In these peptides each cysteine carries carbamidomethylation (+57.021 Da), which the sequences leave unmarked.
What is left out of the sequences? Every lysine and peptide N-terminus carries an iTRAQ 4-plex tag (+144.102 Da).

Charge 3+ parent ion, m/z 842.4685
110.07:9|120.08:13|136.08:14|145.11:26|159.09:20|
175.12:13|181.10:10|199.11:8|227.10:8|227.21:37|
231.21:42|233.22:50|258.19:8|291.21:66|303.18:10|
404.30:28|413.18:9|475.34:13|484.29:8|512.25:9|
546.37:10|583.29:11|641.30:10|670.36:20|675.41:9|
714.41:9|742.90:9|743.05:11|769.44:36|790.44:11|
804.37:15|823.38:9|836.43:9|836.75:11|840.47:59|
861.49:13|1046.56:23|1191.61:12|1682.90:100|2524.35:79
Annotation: 291.21 y1, 404.30 y2, 475.34 y3, 546.37 y4, 675.41 y5, 790.44 y6, 861.49 y7, 1046.56 y9, 258.19 b1, 484.29 b3, 670.36 b4, 769.44 b5, 840.47 b6, 413.18 PEW internal, 512.25 PEWV internal, 583.29 PEWVA internal, 159.09 immonium W, 145.11 cleaved tag
Putative peptide: IPEWVAPTLSQIGQADEAALK [very strong]
Modified residues: only the fixed ones | Chemical formula: C109[13C]6H185N27[15N]2O34 | Intensity explained: 44% | Residues the ladder does not order: P2-E3, P7-I12, G13-Q14

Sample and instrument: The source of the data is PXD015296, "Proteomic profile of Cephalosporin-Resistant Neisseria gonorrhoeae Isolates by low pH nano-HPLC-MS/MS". This sample is of Neisseria gonorrhoeae origin. Cells grown 20 h on GC agar, lysed in urea/SDS with sonication, reduced, alkylated, acetone-precipitated, trypsin-digested, iTRAQ 4plex labelled and pooled; high-pH RP fractionation into 12 fractions; nano-LC C18 on Q Exactive. Conditions of this sample: material: cells; medium: GC agar; time: 20 h growth; extract: whole-cell lysate, tryptic peptides; itraq channels: reference strain ATCC 49226 (114) and three cephalosporin-resistant clinical isolates (115, 116, 117). Digested with trypsin. The mass spectrometer used for acquisition was Q Exactive.